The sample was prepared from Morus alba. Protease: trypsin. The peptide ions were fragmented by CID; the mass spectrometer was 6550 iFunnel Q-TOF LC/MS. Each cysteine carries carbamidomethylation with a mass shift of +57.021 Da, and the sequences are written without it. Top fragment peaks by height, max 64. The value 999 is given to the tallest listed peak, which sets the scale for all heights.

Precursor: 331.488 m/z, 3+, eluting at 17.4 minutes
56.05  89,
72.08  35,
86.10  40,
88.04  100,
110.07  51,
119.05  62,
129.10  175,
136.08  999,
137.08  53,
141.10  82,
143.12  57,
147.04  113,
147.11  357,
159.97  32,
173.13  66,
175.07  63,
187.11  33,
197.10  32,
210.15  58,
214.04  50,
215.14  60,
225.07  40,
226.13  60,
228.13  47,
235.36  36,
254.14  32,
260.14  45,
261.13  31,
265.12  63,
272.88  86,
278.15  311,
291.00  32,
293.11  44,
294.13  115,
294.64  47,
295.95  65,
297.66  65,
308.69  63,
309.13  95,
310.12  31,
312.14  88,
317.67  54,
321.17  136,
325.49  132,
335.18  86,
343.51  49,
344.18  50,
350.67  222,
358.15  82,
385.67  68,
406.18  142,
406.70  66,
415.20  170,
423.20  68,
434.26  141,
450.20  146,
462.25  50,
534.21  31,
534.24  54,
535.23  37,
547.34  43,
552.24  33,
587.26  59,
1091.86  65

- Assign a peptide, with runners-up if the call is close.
  * YEIHGDMK (99%)

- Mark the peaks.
  Imm-L/I = 86.10; Imm-D = 88.04; Imm-H = 110.07; y1-H2O = 129.10; Imm-Y = 136.08; y1 = 147.11; y2-H2O = 260.14; y2-NH3 = 261.13; a2 = 265.12; y2 = 278.15; b2 = 293.11; y5++ = 294.13; p-H2O+++ = 325.49; y6++ = 350.67; b6++ = 358.15; y7-H2O++ = 406.18; y7++ = 415.20; internal IHGD = 423.20; y4 = 450.20; y5 = 587.26